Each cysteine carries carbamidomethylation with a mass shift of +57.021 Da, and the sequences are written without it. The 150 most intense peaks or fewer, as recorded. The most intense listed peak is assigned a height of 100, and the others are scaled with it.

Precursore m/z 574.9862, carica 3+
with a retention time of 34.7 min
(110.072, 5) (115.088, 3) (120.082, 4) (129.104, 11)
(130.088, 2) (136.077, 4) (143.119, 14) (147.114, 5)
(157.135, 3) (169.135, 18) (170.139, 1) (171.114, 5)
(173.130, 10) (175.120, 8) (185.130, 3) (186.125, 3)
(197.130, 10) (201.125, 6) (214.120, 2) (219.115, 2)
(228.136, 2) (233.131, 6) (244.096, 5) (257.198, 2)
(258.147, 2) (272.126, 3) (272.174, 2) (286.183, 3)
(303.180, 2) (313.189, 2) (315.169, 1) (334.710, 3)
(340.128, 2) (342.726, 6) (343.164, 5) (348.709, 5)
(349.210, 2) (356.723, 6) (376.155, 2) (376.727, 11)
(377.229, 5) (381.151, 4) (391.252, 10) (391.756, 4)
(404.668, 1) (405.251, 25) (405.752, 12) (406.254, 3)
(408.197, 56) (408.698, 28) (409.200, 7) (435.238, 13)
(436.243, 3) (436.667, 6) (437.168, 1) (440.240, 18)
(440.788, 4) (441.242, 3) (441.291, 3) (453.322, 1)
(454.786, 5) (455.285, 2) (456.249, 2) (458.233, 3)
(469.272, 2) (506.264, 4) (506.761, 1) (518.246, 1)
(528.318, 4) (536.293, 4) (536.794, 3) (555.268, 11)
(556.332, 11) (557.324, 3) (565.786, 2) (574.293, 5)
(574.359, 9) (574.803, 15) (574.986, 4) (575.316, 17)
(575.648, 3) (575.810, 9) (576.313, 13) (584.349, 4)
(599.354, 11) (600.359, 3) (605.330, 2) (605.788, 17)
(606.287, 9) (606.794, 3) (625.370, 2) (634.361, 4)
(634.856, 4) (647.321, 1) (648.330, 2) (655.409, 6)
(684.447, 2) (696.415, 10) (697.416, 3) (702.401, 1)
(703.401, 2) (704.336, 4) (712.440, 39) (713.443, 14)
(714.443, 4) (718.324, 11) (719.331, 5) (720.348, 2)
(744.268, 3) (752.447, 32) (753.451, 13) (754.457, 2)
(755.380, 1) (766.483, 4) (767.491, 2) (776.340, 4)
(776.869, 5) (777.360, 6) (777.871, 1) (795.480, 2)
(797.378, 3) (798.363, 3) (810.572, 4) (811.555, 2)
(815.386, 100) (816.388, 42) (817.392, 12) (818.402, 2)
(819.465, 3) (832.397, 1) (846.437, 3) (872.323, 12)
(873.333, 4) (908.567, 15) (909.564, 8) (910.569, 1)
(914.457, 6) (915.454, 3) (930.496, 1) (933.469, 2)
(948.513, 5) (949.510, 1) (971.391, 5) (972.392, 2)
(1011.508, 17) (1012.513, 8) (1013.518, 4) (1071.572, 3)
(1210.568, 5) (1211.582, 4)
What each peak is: y1 (175.120) | y2 (303.180) | y3 (440.240) | y4 (555.268) | y6 (815.386) | y6(2+) (408.197) | y7 (914.457) | y8 (1011.508) | b2 (257.198) | b2(2+) (129.104) | b5 (528.318) | b6 (599.354) | b7 (712.440) | b7(2+) (356.723) | b8(2+) (405.251) | b9 (908.567) | b9(2+) (454.786) | y6-H2O (797.378) | y6-NH3 (798.363) | a7 (684.447) | prec(3+) (574.986) | int(VA-CO) (143.119) | int(AL-CO) (157.135) | int(PV-CO) (169.135) | int(VA) (171.114) | int(AL) (185.130) | int(KG) (186.125) | int(PV) (197.130) | int(GDV) (272.126) | int(GDVA) (343.164) | int(PYD) (376.155) | Imm-H (110.072) | Imm-Y (136.077) | int(PV-CO)+i (170.139) | b8(2+)+i (405.752) | b8(2+)+2i (406.254) | y6(2+)+i (408.698) | y6(2+)+2i (409.200) | y3+i (441.242) | b9(2+)+i (455.285) | b6+i (600.359) | b7+i (713.443) | b7+2i (714.443) | y6+i (816.388) | y6+2i (817.392) | y6+3i (818.402) | b9+i (909.564) | b9+2i (910.569) | y7+i (915.454) | y8+i (1012.513) | y8+2i (1013.518)
Candidates, best first:
#1 KKGDVALPVPYDHQR, 0.90
Modified residues: none
Calculated mass: 1721.9213 Da
Error: +9.0 ppm
Matched intensity: 55%
Cleavages seen: 10 of 14
From protein: Platelet-derived growth factor receptor beta (PDGFRB, P09619)
Residues: 163-177
Organism: Homo sapiens
Precursor neutral mass: 1721.937 Da

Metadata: Sample species: Homo sapiens. Fragmentation technique: HCD.